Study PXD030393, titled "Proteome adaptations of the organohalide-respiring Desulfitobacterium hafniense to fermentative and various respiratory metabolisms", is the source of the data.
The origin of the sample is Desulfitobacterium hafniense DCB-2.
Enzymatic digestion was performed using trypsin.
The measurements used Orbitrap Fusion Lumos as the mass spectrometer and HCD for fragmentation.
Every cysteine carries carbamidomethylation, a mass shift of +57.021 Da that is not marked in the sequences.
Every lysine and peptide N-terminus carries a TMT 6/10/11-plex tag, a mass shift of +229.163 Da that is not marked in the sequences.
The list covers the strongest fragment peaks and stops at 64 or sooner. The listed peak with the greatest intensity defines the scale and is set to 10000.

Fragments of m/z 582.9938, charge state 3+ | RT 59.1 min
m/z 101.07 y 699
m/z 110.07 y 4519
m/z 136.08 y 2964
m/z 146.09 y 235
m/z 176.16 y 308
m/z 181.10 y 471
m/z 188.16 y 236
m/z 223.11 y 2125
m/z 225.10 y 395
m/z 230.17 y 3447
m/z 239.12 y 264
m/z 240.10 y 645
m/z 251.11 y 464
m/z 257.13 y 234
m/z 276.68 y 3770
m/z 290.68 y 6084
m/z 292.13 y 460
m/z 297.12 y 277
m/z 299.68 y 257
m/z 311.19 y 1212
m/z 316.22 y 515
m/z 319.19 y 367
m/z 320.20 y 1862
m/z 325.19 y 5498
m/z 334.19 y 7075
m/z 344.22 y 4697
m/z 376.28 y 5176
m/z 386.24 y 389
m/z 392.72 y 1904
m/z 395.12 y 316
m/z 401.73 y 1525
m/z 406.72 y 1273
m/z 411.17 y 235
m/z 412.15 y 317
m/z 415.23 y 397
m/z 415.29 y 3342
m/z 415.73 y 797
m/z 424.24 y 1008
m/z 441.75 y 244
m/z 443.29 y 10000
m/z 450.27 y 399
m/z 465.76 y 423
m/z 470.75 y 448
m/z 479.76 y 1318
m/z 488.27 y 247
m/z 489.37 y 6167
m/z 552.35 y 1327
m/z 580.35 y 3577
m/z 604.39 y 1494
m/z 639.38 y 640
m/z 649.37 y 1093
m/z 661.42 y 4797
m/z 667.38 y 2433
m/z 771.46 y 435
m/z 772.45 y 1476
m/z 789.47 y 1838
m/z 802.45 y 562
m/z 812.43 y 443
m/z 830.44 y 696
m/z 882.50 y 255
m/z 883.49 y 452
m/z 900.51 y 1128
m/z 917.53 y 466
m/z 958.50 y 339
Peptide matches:
  NVHSYQQGDLK, firm
Elemental formula: C71[13C]8H125N19[15N]2O23 | Error: +7.4 ppm | Matched intensity: 84% | Backbone bonds with an ion: 10 of 10 | Protein: Radical SAM domain protein (Dhaf_4919, B8G0H7) | Position in protein: 11-21 | Protein's organism: Desulfitobacterium hafniense
Annotated peaks: 376.28: y1, 489.37: y2, 604.39: y3, 661.42: y4, 789.47: y5, 917.53: y6, 344.22: b1, 443.29: b2, 580.35: b3, 290.68: b3++, 667.38: b4, 334.19: b4++, 830.44: b5, 415.73: b5++, 958.50: b6, 479.76: b6++, 771.46: y5-H2O, 772.45: y5-NH3, 386.24: y5-H2O++, 900.51: y6-NH3, 450.27: y6-H2O++, 649.37: b4-H2O, 325.19: b4-H2O++, 812.43: b5-H2O, 406.72: b5-H2O++, 470.75: b6-H2O++, 316.22: a1, 415.29: a2, 552.35: a3, 639.38: a4, 802.45: a5, 223.11: int SY-CO, 225.10: int HS, 251.11: int SY, 257.13: int QQ, 292.13: int YQ, 101.07: Imm-Q, 110.07: Imm-H, 136.08: Imm-Y, 230.17: cleaved tag